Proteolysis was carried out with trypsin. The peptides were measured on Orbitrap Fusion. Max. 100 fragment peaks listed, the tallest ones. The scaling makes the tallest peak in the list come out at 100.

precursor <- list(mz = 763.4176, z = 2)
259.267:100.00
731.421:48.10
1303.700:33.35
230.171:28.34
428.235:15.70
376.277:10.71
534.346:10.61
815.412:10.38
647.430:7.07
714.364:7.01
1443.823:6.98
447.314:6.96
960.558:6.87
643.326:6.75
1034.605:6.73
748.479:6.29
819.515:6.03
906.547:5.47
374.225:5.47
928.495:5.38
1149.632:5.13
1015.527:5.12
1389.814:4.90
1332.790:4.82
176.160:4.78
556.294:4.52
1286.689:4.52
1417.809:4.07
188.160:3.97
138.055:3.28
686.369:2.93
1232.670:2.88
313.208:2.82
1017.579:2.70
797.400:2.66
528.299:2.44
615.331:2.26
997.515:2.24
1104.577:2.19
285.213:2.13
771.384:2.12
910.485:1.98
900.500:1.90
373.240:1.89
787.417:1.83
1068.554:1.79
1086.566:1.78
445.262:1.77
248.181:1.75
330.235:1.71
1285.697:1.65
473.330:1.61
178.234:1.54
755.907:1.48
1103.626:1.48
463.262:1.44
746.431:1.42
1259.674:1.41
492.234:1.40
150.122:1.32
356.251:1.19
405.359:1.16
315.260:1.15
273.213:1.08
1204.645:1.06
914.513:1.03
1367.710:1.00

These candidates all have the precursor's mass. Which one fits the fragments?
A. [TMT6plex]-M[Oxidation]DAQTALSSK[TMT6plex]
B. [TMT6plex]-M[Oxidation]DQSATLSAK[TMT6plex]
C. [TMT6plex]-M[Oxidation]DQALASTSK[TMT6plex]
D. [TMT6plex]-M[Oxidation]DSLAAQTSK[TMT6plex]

The answer is [TMT6plex]-M[Oxidation]DQSATLSAK[TMT6plex], option B.

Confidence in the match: very strong, 99%
Fragment assignments: 230.171 is tag ion, 376.277 is y1, 428.235 is b2-CH4SO, 445.262 is y7-NH3 2+, 447.314 is y2, 492.234 is b2, 534.346 is y3, 556.294 is b3-CH4SO, 643.326 is b4-CH4SO, 647.430 is y4, 714.364 is b5-CH4SO, 731.421 is parent-CH4SO 2+, 748.479 is y5, 815.412 is b6-CH4SO, 819.515 is y6, 906.547 is y7, 928.495 is b7-CH4SO, 1015.527 is b8-CH4SO, 1017.579 is y8-NH3, 1034.605 is y8, 1086.566 is b9-CH4SO, 1149.632 is y9